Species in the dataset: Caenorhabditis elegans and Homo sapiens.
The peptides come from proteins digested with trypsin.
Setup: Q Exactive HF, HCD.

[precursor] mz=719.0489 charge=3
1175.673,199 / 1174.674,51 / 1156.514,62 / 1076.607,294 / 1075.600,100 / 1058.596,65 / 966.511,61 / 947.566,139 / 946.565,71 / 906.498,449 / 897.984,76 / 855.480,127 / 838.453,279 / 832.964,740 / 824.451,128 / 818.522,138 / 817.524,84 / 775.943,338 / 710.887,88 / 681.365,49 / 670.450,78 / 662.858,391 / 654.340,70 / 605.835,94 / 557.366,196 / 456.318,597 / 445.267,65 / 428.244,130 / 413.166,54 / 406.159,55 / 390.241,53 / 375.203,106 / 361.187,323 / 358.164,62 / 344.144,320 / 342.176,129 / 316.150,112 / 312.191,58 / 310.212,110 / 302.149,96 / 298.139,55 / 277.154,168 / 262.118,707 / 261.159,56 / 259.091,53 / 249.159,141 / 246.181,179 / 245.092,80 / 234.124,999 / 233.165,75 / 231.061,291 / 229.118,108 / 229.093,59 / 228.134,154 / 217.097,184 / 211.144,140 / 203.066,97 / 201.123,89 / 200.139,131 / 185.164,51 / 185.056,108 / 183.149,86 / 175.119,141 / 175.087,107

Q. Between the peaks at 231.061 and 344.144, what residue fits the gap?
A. The residue matching the gap of 113.083 is leucine or isoleucine (L/I), residue mass 113.084.

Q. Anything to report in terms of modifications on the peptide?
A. None to report.

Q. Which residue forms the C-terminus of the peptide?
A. It is arginine (R).

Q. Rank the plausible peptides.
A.
- DDLFNIINNLQPIAENRR	0.99

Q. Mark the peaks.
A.
mz,ion
175.119,y1
445.267,y3
855.480,y7
428.244,y7++
605.835,y10++
662.858,y11++
775.943,y13++
832.964,y14++
906.498,y15++
231.061,b2
344.144,b3
838.453,y7-NH3
966.511,y8-NH3
654.340,y11-NH3++
710.887,y12-NH3++
824.451,y14-NH3++
897.984,y15-NH3++
203.066,a2
316.150,a3
342.176,int. INN
375.203,int. LFN
681.365,int. PIAENR

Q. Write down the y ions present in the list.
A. y1, y3, y7, y10, y11, y13, y14 and y15.

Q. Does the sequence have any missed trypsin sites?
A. 1 missed, following R17.